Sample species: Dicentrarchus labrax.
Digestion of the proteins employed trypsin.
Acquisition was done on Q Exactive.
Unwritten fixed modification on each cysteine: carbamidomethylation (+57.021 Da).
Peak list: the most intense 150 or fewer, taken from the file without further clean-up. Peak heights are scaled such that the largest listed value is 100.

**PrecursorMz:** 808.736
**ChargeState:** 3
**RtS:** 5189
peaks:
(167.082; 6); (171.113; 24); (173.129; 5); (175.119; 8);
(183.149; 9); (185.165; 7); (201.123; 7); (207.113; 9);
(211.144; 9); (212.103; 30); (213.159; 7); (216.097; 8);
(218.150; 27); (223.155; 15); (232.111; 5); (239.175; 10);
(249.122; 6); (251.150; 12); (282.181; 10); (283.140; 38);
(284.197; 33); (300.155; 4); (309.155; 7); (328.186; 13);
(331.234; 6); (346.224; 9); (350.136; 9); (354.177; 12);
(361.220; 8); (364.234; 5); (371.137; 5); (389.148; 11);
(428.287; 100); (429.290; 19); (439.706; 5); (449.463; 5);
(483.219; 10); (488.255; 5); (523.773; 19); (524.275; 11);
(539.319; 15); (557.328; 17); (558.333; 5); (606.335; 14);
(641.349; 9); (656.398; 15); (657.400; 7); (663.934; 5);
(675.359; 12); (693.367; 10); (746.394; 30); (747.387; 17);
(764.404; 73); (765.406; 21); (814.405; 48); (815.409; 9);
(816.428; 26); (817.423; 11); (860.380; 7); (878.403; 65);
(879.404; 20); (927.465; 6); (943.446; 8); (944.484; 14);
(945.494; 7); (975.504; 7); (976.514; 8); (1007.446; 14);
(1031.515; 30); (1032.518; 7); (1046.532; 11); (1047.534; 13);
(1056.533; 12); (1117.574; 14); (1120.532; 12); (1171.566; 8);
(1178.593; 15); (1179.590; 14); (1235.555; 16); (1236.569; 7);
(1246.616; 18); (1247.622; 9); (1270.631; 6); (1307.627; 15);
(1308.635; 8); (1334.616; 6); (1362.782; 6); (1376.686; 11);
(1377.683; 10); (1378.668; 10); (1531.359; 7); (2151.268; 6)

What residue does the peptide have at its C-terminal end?
Lysine, i.e. K.

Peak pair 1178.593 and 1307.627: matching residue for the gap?
Between the peaks lies a gap of 129.034, matching glutamate (E), for which the residue mass is 129.043.

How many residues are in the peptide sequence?
Residues: 23.

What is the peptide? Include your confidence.
HLLGNASAPNAAEFSQCVEPLAK
Posterior probability: 0.99

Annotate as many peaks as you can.
171.113 = internal LG, 183.149 = internal PL-28, 201.123 = y2-17, 211.144 = internal PL, 212.103 = internal PN, 216.097 = internal SQ, 218.150 = y2, 223.155 = a2, 251.150 = b2, 282.181 = internal PLA, 283.140 = internal APN, 284.197 = internal LLG, 331.234 = y3, 346.224 = b3-18, 354.177 = internal APNA, 364.234 = b3, 371.137 = internal CVE-18, 389.148 = internal CVE, 428.287 = y4, 429.290 = y4 isotope, 483.219 = internal PNAAE, 488.255 = b10^2+, 523.773 = b11^2+, 524.275 = b11^2+ isotope, 539.319 = y5-18, 557.328 = y5, 558.333 = y5 isotope, 606.335 = b6, 656.398 = y6, 657.400 = y6 isotope, 675.359 = b7-18, 693.367 = b7, 746.394 = b8-18, 764.404 = b8, 765.406 = b8 isotope, 816.428 = y7, 927.465 = y8-17, 944.484 = y8, 945.494 = y8 isotope, 975.504 = b10, 976.514 = b10 isotope, 1031.515 = y9, 1032.518 = y9 isotope, 1046.532 = b11, 1047.534 = b11 isotope, 1117.574 = b12, 1178.593 = y10, 1179.590 = y10 isotope, 1246.616 = b13, 1247.622 = b13 isotope, 1307.627 = y11, 1308.635 = y11 isotope, 1378.668 = y12